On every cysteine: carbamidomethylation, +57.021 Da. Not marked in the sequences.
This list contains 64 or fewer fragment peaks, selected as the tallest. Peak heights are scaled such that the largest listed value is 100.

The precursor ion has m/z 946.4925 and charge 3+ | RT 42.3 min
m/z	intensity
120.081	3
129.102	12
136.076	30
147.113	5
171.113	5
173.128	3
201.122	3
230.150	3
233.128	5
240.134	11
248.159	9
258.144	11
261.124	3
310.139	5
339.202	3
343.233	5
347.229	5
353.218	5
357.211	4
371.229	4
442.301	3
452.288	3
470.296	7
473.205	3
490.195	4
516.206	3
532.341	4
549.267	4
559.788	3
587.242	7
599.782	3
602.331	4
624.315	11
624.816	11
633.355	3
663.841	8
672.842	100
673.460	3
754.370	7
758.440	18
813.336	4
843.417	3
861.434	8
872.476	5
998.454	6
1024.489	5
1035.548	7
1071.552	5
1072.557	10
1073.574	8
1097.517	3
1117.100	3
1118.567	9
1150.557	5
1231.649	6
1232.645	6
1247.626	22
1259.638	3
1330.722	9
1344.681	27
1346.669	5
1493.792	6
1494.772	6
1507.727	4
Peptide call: LGSLVDEFKELVYPPDYNPEGKVTK (99%)
Modified residues: none
Formula: C131H201N29O41
Monoisotopic mass: 2836.4535 Da
Precursor mass error: +0.8 ppm
Intensity explained: 85%
Bond coverage: 18 of 24
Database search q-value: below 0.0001
Protein match: X-ray repair cross-complementing protein 6 (XRCC6, P12956)
Position in protein: 518-542
Species: Homo sapiens
Residues the ladder does not order: L1-G2, D6-F8, K9-E10, P19-E20, G21-K22
Peak assignments: 120.081 is imm. F | 129.102 is y1-H2O | 136.076 is imm. Y | 147.113 is y1 | 171.113 is b2 | 173.128 is int SL-CO | 201.122 is int SL | 230.150 is a3 | 233.128 is int YP-CO | 240.134 is b3-H2O | 248.159 is y2 | 258.144 is b3 | 261.124 is int YP | 310.139 is int PPD | 343.233 is a4 | 347.229 is y3 | 353.218 is b4-H2O | 357.211 is int GSLV | 371.229 is b4 | 442.301 is a5 | 452.288 is b5-H2O | 470.296 is b5 | 473.205 is int YPPD | 490.195 is int PDYN | 532.341 is y5 | 559.788 is b10 2+ | 587.242 is int PPDYN | 624.315 is y11 2+ | 624.816 is y11 2+ iso1 | 663.841 is y12-H2O 2+ | 672.842 is y12 2+ | 754.370 is y13 2+ | 758.440 is y7 | 843.417 is b8-H2O | 861.434 is b8 | 872.476 is y8 | 1035.548 is y9 | 1118.567 is b10 | 1150.557 is y10 | 1231.649 is b11 | 1232.645 is b11 iso1 | 1247.626 is y11 | 1330.722 is b12 | 1344.681 is y12 | 1493.792 is b13 | 1507.727 is y13

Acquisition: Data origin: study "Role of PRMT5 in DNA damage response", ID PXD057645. Taxonomy: Homo sapiens. Experimental condition: treatment: untreated. The sample was digested using trypsin. The peptide ions were fragmented by HCD; the mass spectrometer was Orbitrap Exploris 240.